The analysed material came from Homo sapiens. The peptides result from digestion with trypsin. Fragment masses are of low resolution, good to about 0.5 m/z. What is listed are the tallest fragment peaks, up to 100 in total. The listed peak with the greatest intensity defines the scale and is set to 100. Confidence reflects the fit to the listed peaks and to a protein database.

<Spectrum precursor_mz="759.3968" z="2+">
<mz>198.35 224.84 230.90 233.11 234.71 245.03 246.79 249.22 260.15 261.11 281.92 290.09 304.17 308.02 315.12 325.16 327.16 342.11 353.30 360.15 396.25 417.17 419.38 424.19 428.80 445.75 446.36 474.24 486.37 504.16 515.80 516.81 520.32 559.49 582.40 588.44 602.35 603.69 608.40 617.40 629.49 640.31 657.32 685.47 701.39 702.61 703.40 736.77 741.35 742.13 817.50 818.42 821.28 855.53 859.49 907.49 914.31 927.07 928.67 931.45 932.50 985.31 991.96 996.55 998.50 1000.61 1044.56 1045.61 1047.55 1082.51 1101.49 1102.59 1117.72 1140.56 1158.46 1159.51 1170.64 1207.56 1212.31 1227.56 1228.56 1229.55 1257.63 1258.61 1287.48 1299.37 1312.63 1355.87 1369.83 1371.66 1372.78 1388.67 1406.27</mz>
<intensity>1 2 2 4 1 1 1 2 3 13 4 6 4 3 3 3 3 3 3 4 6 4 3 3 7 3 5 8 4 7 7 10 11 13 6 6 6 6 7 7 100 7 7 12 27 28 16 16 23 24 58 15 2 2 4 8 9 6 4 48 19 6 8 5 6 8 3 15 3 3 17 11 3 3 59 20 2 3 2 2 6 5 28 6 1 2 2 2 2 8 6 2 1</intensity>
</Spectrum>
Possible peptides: {"IFVGGLNPEATEE(+14.02)K": "strong, 85%", "IFVGGLNPEATE(+14.02)EK": "very weak, 5%"}
The peaks do not settle the modification site.
PTMs: methylation on E13
Elemental formula: C68H108N16O23
Share of listed intensity explained: 59%
Backbone bonds with an ion: 9 of 13
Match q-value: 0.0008
Observed mass: 1516.779 Da
Order taken from the database: I1-F2, P8-A10, T11-E12
Fragment assignments (first sequence):
| m/z | ion |
|---|---|
| 233.11 | a2 |
| 261.11 | b2 |
| 290.09 | y2 |
| 342.11 | b3-H2O |
| 360.15 | b3 |
| 417.17 | b4 |
| 474.24 | b5 |
| 520.32 | y4 |
| 559.49 | a6 |
| 629.49 | y12²⁺ |
| 701.39 | b7 |
| 817.50 | y7 |
| 818.42 | y7 M+1 |
| 914.31 | y8-NH3 |
| 931.45 | y8 |
| 932.50 | y8 M+1 |
| 998.50 | b10 |
| 1044.56 | y9 |
| 1082.51 | b11-NH3 |
| 1101.49 | y10 |
| 1102.59 | y10 M+1 |
| 1140.56 | y11-H2O |
| 1158.46 | y11 |
| 1159.51 | y11 M+1 |
| 1228.56 | b12 |
| 1229.55 | b12 M+1 |
| 1257.63 | y12 |
| 1258.61 | y12 M+1 |
| 1371.66 | b13 |
| 1372.78 | b13 M+1 |